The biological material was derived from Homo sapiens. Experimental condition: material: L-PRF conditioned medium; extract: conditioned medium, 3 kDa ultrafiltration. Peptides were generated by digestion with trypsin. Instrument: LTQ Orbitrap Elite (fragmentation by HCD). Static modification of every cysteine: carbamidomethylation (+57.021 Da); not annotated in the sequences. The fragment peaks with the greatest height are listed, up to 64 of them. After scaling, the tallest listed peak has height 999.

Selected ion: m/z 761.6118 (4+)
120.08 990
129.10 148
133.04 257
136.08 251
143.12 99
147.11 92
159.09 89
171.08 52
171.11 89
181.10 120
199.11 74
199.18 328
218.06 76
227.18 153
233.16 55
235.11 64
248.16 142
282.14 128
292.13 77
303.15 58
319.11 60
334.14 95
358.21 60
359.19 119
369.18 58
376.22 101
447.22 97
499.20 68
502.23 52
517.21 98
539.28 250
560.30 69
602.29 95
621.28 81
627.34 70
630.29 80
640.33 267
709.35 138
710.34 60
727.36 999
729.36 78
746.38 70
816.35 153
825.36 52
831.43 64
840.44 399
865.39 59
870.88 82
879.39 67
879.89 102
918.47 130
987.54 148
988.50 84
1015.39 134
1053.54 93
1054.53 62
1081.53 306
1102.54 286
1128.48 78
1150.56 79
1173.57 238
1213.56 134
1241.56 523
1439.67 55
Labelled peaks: 147.11 [y1] | 248.16 [y2] | 376.22 [y3] | 539.28 [y4] | 640.33 [y5] | 727.36 [y6] | 840.44 [y7] | 1102.54 [y9] | 1173.57 [y10] | 227.18 [b2] | 627.34 [b5] | 831.43 [b7] | 918.47 [b8] | 1081.53 [b9] | 1241.56 [b10] | 621.28 [b10 2+] | 1439.67 [b12] | 879.39 [b15 2+] | 129.10 [y1-H2O] | 358.21 [y3-H2O] | 359.19 [y3-NH3] | 709.35 [y6-H2O] | 710.34 [y6-NH3] | 199.18 [a2] | 1053.54 [a9] | 1213.56 [a10] | 143.12 [int(GI-CO)] | 171.11 [int(GI)] | 181.10 [int(PT-H2O)] | 199.11 [int(PT)] | 218.06 [int(CG)] | 292.13 [int(YQ)] | 319.11 [int(TCG)] | 334.14 [int(ADF)] | 517.21 [int(PTTCG)] | 630.29 [int(PTTCGI)] | 120.08 [imm(F)] | 133.04 [imm(C(cam))] | 136.08 [imm(Y)] | 879.89 [b15 2+ isotope]
First choice: ILDERFGSYCPTTCGIADFLSTYQTK
Assignment confidence: 99%
Close rivals: -
Elemental formula: C134H203N33O44S2 | Calculated mass: 3042.4103 Da | Matched intensity: 80% | Cleavages seen: 17 of 25 | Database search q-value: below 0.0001 | From protein: Fibrinogen gamma chain (FGG, P02679) | Specificity: one end was not made by the enzyme | Residues the ladder does not order: D3-R5, F6-G7, P11-T12, T13-G15, D18-F19